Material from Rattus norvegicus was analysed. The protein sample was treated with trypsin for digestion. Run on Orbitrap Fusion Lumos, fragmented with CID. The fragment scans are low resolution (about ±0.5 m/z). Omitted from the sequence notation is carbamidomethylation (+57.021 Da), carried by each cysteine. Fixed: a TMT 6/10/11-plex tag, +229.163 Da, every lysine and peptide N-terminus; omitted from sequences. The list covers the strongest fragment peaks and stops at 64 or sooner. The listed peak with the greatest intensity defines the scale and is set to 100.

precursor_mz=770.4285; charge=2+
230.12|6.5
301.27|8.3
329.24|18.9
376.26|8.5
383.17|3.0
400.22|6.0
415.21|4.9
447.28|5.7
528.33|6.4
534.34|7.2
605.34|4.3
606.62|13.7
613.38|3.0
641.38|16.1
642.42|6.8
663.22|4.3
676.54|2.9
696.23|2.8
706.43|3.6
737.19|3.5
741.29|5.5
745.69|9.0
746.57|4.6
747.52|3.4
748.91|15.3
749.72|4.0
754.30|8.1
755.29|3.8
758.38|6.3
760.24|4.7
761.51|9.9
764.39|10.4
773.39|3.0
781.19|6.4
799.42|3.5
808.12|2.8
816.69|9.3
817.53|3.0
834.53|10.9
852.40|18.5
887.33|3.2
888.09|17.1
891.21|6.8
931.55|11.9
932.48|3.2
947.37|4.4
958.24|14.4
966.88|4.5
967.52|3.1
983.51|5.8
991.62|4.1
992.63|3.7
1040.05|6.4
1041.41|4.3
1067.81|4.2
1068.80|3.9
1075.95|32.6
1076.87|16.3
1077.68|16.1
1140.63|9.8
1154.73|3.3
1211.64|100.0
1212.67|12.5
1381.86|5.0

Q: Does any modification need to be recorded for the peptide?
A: No modification to report.

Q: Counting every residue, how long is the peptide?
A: Residue count: 12.

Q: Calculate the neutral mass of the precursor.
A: The value is 1538.842 Da, the product of (m/z − 1.00728) and 2.

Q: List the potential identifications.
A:
1. VPMLEQNVPGAR (prob. 0.98)

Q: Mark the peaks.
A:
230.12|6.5 ?
301.27|8.3 a1
329.24|18.9 b1
376.26|8.5 ?
383.17|3.0 y4-NH3
400.22|6.0 y4
415.21|4.9 ?
447.28|5.7 ?
528.33|6.4 ?
534.34|7.2 ?
605.34|4.3 ?
606.62|13.7 y11(2+)
613.38|3.0 y6
641.38|16.1 ?
642.42|6.8 ?
663.22|4.3 ?
676.54|2.9 ?
696.23|2.8 ?
706.43|3.6 ?
737.19|3.5 ?
741.29|5.5 y7
745.69|9.0 ?
746.57|4.6 ?
747.52|3.4 ?
748.91|15.3 ?
749.72|4.0 ?
754.30|8.1 ?
755.29|3.8 ?
758.38|6.3 ?
760.24|4.7 ?
761.51|9.9 precursor-H2O(2+)
764.39|10.4 ?
773.39|3.0 ?
781.19|6.4 ?
799.42|3.5 b5
808.12|2.8 ?
816.69|9.3 ?
817.53|3.0 ?
834.53|10.9 ?
852.40|18.5 y8-H2O
887.33|3.2 ?
888.09|17.1 ?
891.21|6.8 ?
931.55|11.9 ?
932.48|3.2 ?
947.37|4.4 ?
958.24|14.4 ?
966.88|4.5 ?
967.52|3.1 ?
983.51|5.8 y9
991.62|4.1 ?
992.63|3.7 ?
1040.05|6.4 ?
1041.41|4.3 b7
1067.81|4.2 ?
1068.80|3.9 ?
1075.95|32.6 ?
1076.87|16.3 ?
1077.68|16.1 ?
1140.63|9.8 b8
1154.73|3.3 ?
1211.64|100.0 y11
1212.67|12.5 y11 isotope
1381.86|5.0 ?

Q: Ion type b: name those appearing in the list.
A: b1, b5, b7 and b8.